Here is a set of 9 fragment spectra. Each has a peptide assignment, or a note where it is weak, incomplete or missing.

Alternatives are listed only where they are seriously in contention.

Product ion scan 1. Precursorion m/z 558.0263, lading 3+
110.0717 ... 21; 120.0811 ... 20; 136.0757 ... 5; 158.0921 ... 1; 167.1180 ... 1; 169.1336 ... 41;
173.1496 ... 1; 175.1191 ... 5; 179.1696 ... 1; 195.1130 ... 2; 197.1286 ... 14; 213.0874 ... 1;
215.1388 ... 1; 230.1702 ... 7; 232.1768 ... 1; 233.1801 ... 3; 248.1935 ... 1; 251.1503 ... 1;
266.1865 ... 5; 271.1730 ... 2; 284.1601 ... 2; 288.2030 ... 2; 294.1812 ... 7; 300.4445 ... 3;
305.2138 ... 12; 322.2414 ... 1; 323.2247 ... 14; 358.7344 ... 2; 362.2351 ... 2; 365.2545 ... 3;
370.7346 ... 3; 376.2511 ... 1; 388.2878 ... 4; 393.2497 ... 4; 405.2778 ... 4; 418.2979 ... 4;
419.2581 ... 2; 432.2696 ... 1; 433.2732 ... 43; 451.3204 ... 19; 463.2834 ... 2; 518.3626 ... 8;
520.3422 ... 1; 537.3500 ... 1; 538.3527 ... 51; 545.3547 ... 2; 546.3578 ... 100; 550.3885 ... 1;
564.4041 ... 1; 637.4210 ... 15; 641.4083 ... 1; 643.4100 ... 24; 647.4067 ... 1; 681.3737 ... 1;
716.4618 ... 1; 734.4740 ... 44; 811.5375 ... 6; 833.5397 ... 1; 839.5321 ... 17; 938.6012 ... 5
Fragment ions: 167.1180 = int PP-CO, 169.1336 = int PV-CO, 195.1130 = int PP, 197.1286 = int PV, 284.1601 = int PVS, 294.1812 = int PPV, 305.2138 = cleaved tag, 358.7344 = y4-H2O++, 393.2497 = int PPVV, 405.2778 = a1+, 433.2732 = b1+, 451.3204 = y1+, 518.3626 = a2+, 520.3422 = y2-H2O+, 538.3527 = y2+, 546.3578 = b2+, 637.4210 = y3+, 643.4100 = b3+, 716.4618 = y4-H2O+, 734.4740 = y4+, 811.5375 = a5+, 833.5397 = y5+, 839.5321 = b5+, 938.6012 = b6+
Call: (tmtpro)-QLPPVVPVSK(tmtpro) - 0.99
Elemental formula: C66[13C]14H136N14[15N]4O19 | Theoretical neutral mass: 1671.0580 Da

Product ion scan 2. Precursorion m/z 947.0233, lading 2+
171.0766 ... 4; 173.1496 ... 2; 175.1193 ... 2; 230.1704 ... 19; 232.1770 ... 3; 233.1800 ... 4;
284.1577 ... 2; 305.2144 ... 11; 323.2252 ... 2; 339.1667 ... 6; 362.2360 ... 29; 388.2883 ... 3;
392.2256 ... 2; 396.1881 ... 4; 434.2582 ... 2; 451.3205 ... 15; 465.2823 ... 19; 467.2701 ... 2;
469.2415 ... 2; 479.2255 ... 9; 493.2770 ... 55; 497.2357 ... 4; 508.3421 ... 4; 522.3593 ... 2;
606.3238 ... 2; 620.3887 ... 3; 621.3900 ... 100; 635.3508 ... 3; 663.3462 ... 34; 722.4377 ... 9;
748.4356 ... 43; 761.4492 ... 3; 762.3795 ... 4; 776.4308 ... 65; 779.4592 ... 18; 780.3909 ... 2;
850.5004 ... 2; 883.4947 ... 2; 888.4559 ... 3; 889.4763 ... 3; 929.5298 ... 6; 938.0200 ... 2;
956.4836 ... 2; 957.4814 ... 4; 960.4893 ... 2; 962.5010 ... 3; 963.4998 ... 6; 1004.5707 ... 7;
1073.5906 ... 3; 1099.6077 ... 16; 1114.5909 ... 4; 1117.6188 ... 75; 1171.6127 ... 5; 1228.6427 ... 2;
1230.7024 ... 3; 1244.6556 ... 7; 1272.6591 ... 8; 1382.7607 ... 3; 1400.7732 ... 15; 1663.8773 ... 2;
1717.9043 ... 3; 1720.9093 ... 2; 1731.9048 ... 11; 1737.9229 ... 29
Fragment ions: 171.0766 = int P(ox)G, 305.2144 = cleaved tag, 339.1667 = int P(ox)GPA, 362.2360 = b1+, 396.1881 = int P(ox)GPAG, 451.3205 = y1+, 465.2823 = a2+, 493.2770 = b2+, 497.2357 = int P(ox)GPAGT, 508.3421 = y2+, 606.3238 = b3+, 621.3900 = y3+, 635.3508 = a4+, 663.3462 = b4+, 722.4377 = y4+, 748.4356 = a5+, 761.4492 = y5-H2O+, 776.4308 = b5+, 779.4592 = y5+, 850.5004 = y6+, 889.4763 = b6+, 938.0200 = p-H2O++, 1004.5707 = y8+, 1099.6077 = y9-H2O+, 1114.5909 = b9+, 1117.6188 = y9+, 1171.6127 = b10+, 1230.7024 = y10+, 1272.6591 = b11+, 1382.7607 = y12-H2O+, 1400.7732 = y12+
Call: (tmtpro)-GMP(ox)GLP(ox)GPAGTP(ox)GK(tmtpro) - 0.90
Elemental formula: C70[13C]14H139N17[15N]4O25S | Theoretical neutral mass: 1892.0323 Da

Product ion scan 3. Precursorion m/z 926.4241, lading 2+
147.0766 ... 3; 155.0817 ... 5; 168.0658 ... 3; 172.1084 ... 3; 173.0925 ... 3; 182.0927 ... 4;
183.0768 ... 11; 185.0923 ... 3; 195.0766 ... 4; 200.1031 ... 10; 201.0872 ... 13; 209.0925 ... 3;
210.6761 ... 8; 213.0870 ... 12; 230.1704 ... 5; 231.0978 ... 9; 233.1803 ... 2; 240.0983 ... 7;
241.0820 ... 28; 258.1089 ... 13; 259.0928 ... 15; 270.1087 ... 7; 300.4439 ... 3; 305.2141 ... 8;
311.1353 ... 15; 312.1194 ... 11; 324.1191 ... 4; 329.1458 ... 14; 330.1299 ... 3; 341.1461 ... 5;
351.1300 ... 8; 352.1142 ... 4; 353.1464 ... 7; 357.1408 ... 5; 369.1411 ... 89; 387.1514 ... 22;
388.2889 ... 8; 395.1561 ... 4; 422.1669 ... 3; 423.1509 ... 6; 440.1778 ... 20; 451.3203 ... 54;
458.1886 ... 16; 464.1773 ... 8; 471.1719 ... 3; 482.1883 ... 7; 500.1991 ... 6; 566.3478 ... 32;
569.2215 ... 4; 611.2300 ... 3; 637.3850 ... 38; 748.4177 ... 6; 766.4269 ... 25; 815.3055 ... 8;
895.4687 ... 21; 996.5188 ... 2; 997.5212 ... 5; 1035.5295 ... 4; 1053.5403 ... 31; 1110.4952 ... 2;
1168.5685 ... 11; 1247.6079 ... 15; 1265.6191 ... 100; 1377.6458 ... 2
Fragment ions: 172.1084 = int QA-CO, 173.0925 = int AE-CO, 183.0768 = int AE-H2O, 185.0923 = int PD-CO, 200.1031 = int QA, 201.0872 = int AE, 213.0870 = int PD, 231.0978 = a2+, 240.0983 = int EQ-H2O, 241.0820 = b2-H2O+, 258.1089 = int EQ, 259.0928 = b2+, 270.1087 = int PDG, 305.2141 = cleaved tag, 311.1353 = int EQA-H2O, 312.1194 = int EEA-H2O, 329.1458 = int EQA, 330.1299 = int EEA, 369.1411 = b3-H2O+, 387.1514 = b3+, 440.1778 = b4-H2O+, 451.3203 = y1+, 458.1886 = b4+, 500.1991 = int PDGTE, 566.3478 = y2+, 569.2215 = b5-H2O+, 637.3850 = y3+, 748.4177 = y4-H2O+, 766.4269 = y4+, 895.4687 = y5+, 996.5188 = y6+, 1035.5295 = y7-H2O+, 1053.5403 = y7+, 1168.5685 = y8+, 1247.6079 = y9-H2O+, 1265.6191 = y9+, 1377.6458 = y10-NH3+
Call: EEQAEPDGTEEADK(tmtpro) - 0.99
Elemental formula: C69[13C]7H119N17[15N]2O34 | Theoretical neutral mass: 1850.8342 Da

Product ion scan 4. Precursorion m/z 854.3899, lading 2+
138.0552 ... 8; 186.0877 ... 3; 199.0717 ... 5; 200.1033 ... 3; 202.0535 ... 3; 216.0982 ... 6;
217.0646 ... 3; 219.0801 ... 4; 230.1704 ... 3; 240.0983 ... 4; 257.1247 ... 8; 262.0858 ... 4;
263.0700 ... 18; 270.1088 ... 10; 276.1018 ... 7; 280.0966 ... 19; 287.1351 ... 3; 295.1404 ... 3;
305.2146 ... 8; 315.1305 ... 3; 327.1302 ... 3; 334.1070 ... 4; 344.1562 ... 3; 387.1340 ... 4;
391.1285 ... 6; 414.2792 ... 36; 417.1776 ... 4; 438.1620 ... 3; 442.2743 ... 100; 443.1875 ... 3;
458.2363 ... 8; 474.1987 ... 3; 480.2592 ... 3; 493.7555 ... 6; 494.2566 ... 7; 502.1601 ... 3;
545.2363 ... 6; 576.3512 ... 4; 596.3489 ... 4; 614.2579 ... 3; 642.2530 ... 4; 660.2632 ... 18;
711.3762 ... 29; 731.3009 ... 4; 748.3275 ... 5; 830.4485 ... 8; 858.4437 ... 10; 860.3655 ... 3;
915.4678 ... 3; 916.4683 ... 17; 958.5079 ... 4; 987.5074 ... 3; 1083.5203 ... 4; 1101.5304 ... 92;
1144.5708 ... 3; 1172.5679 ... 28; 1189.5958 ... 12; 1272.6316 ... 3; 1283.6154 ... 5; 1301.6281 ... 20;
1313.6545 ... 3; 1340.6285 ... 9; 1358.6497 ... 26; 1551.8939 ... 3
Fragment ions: 186.0877 = int QG, 200.1033 = int AQ, 216.0982 = y2-CH4SO+, 219.0801 = int AM(ox), 257.1247 = int AQG, 262.0858 = y2-H2O+, 263.0700 = y2-NH3+, 270.1088 = int PGD, 276.1018 = int GAM(ox), 280.0966 = y2+, 287.1351 = y3-CH4SO+, 305.2146 = cleaved tag, 315.1305 = int DAQ, 334.1070 = y3-NH3+, 344.1562 = y4-CH4SO+, 391.1285 = y4-NH3+, 414.2792 = a1+, 417.1776 = int PGDF, 442.2743 = b1+, 474.1987 = int PGDFG, 493.7555 = b7++, 545.2363 = int PGDFGA, 596.3489 = b3+, 711.3762 = b4+, 830.4485 = a5+, 858.4437 = b5+, 915.4678 = b6+, 1083.5203 = b8-H2O+, 1101.5304 = b8+, 1144.5708 = a9+, 1172.5679 = b9+, 1340.6285 = b11-NH3+
Call: (tmtpro)-HPGDFGADAQGAM(ox)N - 0.99
Elemental formula: C65[13C]7H107N19[15N]2O25S | Theoretical neutral mass: 1706.7643 Da

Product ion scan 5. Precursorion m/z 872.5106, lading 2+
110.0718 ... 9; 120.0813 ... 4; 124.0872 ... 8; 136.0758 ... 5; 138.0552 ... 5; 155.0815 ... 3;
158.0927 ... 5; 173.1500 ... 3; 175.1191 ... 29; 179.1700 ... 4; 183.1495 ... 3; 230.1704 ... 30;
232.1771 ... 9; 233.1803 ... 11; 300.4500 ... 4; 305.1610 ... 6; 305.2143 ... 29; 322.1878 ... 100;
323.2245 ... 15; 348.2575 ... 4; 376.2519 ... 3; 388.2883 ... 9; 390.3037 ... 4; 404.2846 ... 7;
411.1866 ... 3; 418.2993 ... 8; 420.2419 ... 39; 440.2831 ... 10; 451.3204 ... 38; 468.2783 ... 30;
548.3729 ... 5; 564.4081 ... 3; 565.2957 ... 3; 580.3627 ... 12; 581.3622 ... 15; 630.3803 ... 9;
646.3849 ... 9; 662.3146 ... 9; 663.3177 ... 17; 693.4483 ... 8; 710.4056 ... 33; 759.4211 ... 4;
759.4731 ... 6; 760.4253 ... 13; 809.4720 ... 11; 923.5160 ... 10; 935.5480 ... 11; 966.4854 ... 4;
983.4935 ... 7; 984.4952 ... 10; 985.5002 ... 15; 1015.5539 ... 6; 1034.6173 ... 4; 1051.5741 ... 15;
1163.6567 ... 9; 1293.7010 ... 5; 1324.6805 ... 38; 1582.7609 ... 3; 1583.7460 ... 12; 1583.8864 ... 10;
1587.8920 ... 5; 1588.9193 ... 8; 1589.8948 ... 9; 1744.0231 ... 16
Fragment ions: 136.0758 = immonium Y, 305.2143 = cleaved tag, 440.2831 = a1+, 451.3204 = y1+, 468.2783 = b1+, 580.3627 = y2+, 581.3622 = b2+, 693.4483 = y3+, 710.4056 = b3+, 809.4720 = b4+, 923.5160 = b5+, 935.5480 = y5+, 1034.6173 = y6+, 1051.5741 = b6+, 1163.6567 = y7+, 1293.7010 = b8+, 1744.0231 = p+
Call: (tmtpro)-YLEVNQLEK(tmtpro) - 0.99
Elemental formula: C67[13C]14H132N14[15N]4O23 | Theoretical neutral mass: 1743.0064 Da

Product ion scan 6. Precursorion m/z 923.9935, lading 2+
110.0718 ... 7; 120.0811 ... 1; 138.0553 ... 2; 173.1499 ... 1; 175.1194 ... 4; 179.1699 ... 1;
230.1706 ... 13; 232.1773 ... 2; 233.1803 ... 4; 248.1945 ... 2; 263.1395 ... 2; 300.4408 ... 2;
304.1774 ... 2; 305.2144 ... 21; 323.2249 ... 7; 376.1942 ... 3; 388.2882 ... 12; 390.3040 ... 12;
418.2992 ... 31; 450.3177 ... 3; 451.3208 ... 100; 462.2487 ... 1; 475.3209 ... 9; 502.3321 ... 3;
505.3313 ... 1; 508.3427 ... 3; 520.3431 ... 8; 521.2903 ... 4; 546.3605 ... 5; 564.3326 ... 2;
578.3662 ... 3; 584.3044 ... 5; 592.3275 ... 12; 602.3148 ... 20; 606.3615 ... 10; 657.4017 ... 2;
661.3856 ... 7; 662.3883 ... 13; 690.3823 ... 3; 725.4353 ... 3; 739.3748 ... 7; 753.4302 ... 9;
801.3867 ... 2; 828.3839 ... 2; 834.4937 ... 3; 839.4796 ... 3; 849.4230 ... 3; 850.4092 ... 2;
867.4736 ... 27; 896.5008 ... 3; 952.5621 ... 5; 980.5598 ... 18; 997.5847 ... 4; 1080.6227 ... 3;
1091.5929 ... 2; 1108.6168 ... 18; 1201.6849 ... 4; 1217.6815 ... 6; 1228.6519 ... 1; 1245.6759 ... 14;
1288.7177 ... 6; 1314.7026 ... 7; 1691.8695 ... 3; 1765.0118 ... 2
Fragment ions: 110.0718 = immonium H, 120.0811 = immonium F, 305.2144 = cleaved tag, 390.3040 = a1+, 418.2992 = b1+, 451.3208 = y1+, 475.3209 = b2+, 578.3662 = a3+, 584.3044 = y2-H2O+, 602.3148 = y2+, 606.3615 = b3+, 725.4353 = a4+, 739.3748 = y3+, 753.4302 = b4+, 839.4796 = a5+, 849.4230 = y4-H2O+, 850.4092 = y4-NH3+, 867.4736 = b5+, 952.5621 = a6+, 980.5598 = b6+, 1080.6227 = a7+, 1091.5929 = b7-NH3+, 1108.6168 = b7+, 1217.6815 = a8+, 1228.6519 = b8-NH3+, 1245.6759 = b8+
Call: (tmtpro)-LGMFNIQHC(triox)K(tmtpro) - 0.90
Elemental formula: C68[13C]14H133N17[15N]4O22S2 | Theoretical neutral mass: 1845.9727 Da

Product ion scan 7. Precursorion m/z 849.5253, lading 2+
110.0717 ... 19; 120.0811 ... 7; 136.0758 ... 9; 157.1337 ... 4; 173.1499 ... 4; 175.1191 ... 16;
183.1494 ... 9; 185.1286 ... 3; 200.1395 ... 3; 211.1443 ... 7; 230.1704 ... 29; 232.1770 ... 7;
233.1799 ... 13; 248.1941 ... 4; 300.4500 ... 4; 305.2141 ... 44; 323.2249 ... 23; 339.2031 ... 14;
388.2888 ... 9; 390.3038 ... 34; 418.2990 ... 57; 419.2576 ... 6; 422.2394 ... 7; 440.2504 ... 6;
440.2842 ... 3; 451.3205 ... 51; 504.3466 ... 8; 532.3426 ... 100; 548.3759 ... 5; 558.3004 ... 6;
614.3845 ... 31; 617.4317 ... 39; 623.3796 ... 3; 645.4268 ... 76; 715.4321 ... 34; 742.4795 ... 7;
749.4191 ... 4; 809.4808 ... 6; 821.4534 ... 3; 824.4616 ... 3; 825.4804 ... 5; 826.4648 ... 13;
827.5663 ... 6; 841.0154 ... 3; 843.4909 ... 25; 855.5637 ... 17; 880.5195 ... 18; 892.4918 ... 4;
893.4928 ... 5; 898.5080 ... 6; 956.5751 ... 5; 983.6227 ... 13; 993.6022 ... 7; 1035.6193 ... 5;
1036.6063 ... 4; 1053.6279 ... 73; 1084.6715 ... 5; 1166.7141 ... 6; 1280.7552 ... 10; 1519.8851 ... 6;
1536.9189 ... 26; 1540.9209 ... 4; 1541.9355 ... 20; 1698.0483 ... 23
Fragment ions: 136.0758 = immonium Y, 183.1494 = int PL-CO, 211.1443 = int PL, 305.2141 = cleaved tag, 339.2031 = int PLQ, 390.3038 = a1+, 418.2990 = b1+, 440.2504 = int PLQT, 451.3205 = y1+, 614.3845 = y2+, 617.4317 = a3+, 645.4268 = b3+, 715.4321 = y3+, 742.4795 = b4+, 825.4804 = y4-H2O+, 826.4648 = y4-NH3+, 827.5663 = a5+, 841.0154 = p-NH3++, 843.4909 = y4+, 855.5637 = b5+, 956.5751 = y5+, 983.6227 = b6+, 1035.6193 = y6-H2O+, 1036.6063 = y6-NH3+, 1053.6279 = y6+, 1084.6715 = b7+, 1280.7552 = y8+, 1698.0483 = p+
Call: (tmtpro)-LQVPLQTYK(tmtpro) - 0.99
Elemental formula: C67[13C]14H134N14[15N]4O20 | Theoretical neutral mass: 1697.0373 Da

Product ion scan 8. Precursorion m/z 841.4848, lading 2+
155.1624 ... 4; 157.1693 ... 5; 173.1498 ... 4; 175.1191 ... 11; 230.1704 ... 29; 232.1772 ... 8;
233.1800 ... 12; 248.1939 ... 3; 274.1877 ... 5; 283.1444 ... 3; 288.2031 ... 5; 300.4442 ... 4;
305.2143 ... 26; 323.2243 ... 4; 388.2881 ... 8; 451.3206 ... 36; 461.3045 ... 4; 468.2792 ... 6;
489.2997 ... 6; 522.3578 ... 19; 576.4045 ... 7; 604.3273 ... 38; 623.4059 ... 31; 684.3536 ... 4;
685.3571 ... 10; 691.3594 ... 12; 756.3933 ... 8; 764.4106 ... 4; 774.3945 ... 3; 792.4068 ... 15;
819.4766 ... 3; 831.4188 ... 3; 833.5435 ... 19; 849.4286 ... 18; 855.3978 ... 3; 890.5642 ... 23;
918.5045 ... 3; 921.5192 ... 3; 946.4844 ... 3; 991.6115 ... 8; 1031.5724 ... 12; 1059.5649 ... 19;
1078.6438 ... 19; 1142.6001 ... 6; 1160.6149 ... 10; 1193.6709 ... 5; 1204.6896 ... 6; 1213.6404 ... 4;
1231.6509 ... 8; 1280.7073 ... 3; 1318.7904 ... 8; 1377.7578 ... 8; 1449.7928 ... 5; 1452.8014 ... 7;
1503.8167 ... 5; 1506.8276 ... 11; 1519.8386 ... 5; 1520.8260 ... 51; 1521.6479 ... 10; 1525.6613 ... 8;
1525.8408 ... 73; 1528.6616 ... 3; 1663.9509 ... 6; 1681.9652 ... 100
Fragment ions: 305.2143 = cleaved tag, 451.3206 = y1+, 461.3045 = a2+, 489.2997 = b2+, 522.3578 = y2+, 604.3273 = b3+, 623.4059 = y3+, 691.3594 = b4+, 764.4106 = a5+, 774.3945 = b5-H2O+, 792.4068 = b5+, 831.4188 = b6-H2O+, 833.5435 = y5+, 849.4286 = b6+, 890.5642 = y6+, 946.4844 = b7+, 991.6115 = y7+, 1031.5724 = a8+, 1059.5649 = b8+, 1078.6438 = y8+, 1142.6001 = b9-H2O+, 1160.6149 = b9+, 1193.6709 = y9+, 1213.6404 = b10-H2O+, 1231.6509 = b10+, 1280.7073 = y10+, 1681.9652 = p+
Call: (tmtpro)-PSDSTGPITAK(tmtpro) - 0.99
Elemental formula: C61[13C]14H126N14[15N]4O24 | Theoretical neutral mass: 1680.9543 Da

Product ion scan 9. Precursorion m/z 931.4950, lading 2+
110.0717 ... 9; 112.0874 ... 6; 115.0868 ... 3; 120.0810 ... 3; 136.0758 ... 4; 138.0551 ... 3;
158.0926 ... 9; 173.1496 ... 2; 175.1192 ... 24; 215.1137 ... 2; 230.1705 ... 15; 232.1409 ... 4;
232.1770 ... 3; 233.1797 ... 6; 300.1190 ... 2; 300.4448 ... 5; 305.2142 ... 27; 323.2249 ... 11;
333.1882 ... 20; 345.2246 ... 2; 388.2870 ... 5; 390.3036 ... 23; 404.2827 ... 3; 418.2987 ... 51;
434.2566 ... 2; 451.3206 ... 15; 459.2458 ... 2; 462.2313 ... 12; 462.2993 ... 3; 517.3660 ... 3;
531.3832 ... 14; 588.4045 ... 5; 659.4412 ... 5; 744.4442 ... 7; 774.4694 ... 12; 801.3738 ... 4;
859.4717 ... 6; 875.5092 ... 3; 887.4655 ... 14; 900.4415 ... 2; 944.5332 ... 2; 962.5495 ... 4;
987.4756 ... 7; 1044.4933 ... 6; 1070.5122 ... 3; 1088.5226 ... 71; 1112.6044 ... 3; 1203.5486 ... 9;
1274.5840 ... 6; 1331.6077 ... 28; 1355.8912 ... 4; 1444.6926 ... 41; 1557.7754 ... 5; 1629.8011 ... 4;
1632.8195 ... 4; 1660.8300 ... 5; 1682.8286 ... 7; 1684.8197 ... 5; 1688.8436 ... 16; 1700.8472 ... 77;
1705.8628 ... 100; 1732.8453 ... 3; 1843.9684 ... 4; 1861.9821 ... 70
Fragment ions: 112.0874 = immonium R-NH3, 158.0926 = y1-NH3+, 175.1192 = y1+, 215.1137 = y2-NH3+, 232.1409 = y2+, 305.2142 = cleaved tag, 333.1882 = y3+, 390.3036 = a1+, 418.2987 = b1+, 462.2313 = y4+, 531.3832 = b2+, 588.4045 = b3+, 659.4412 = b4+, 774.4694 = b5+, 801.3738 = y7+, 875.5092 = b6+, 900.4415 = y8+, 944.5332 = b7-H2O+, 962.5495 = b7+, 987.4756 = y9+, 1070.5122 = y10-H2O+, 1088.5226 = y10+, 1203.5486 = y11+, 1274.5840 = y12+, 1331.6077 = y13+, 1444.6926 = y14+, 1861.9821 = p+
Call: (tmtpro)-ILGADTSVD(-h2o)LEETGR - 0.50 or (tmtpro)-ILGADTSVDLE(-h2o)ETGR - 0.35
Same sequence; the site is what is uncertain.

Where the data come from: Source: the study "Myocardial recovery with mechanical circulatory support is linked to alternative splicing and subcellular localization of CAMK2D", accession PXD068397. Sampled organism(s): Homo sapiens. The study seeks molecular signatures of myocardial recovery (reverse remodeling) after left ventricular assist device support in heart failure. Paired pre- and post-LVAD myocardial samples from responders and non-responders, plus non-failing control hearts, were profiled by RNA-seq and TMT proteomics and phosphoproteomics, with follow-up in rodent cardiomyocytes and engineered heart tissues. Digest: trypsin. Instrument: Q Exactive HF-X. These are deconvoluted peaks, so an ion of higher charge, the precursor included, can appear at its 1+ m/z.